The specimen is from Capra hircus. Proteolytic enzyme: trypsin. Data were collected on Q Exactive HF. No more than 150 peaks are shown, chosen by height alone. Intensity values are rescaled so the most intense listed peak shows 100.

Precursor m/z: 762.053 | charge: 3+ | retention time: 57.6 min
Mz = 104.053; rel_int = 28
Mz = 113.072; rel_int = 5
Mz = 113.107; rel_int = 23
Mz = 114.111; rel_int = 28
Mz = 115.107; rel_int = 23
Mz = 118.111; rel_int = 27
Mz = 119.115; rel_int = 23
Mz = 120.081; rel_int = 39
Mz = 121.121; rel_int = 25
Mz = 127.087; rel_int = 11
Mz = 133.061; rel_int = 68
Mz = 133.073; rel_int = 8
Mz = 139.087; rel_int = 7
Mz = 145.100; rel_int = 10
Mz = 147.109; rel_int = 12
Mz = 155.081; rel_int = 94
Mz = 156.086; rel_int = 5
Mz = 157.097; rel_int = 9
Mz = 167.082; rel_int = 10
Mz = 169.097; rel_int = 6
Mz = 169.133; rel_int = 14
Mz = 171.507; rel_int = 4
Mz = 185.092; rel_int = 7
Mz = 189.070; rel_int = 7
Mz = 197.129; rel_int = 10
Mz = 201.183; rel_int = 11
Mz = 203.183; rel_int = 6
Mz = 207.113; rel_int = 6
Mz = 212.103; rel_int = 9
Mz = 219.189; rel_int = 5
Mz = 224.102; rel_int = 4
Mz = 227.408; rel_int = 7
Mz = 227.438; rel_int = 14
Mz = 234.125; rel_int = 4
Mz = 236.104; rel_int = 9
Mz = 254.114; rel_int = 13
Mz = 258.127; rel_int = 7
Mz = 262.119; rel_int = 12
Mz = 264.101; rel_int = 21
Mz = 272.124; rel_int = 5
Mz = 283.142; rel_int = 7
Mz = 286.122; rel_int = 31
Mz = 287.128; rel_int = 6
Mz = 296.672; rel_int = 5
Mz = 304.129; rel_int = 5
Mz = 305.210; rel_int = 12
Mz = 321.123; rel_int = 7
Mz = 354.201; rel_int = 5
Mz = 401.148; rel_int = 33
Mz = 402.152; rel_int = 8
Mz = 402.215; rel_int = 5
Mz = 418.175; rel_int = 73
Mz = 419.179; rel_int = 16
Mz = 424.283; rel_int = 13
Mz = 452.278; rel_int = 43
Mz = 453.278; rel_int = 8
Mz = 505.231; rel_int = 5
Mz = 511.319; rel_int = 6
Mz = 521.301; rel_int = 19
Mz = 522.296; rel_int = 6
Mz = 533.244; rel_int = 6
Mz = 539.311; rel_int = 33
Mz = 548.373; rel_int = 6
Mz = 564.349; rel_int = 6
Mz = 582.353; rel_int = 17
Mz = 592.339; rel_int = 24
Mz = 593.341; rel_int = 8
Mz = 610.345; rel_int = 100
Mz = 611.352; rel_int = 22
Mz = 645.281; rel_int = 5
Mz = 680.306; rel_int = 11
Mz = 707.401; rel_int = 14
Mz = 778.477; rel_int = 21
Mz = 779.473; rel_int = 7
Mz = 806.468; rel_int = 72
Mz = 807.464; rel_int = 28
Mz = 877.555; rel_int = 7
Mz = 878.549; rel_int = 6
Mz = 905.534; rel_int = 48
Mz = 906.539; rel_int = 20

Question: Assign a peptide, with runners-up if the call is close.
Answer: (itraq8)-FSAPVVPSSFNFGGPAPGMN (confident)

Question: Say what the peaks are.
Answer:
610.35: b3
155.08: internal-GP
418.18: y4
806.47: b5
133.06: y1
905.53: b6
452.28: b1
401.15: y4-NH3
539.31: b2
286.12: internal-PGM
114.11: reporter
807.46: b5 iso1
104.05: Imm-M
118.11: reporter
121.12: reporter
592.34: b3-H2O
119.12: reporter
113.11: reporter
115.11: reporter
611.35: b3 iso1
778.48: a5
264.10: y2
906.54: b6 iso1
521.30: b2-H2O
582.35: a3
419.18: y4 iso1
707.40: b4
169.13: internal-PV-CO
254.11: internal-PSS-H2O
424.28: a1
262.12: internal-FN
305.21: whole tag
127.09: internal-GP-CO
680.31: internal-PSSFNF
167.08: internal-PS-H2O
197.13: internal-PV
212.10: internal-GGP
157.10: internal-PS-CO
402.15: y4-NH3 iso1
593.34: b3-H2O iso1
453.28: b1 iso1
185.09: internal-PS
779.47: a5 iso1
189.07: internal-GM
321.12: y3
511.32: a2
169.10: internal-AP
287.13: internal-PGM iso1
272.12: internal-PSS
156.09: internal-GP iso1
234.13: internal-FN-CO

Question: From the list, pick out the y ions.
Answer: y1, y2, y3 and y4.

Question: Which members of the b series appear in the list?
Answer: b1, b2, b3, b4, b5 and b6.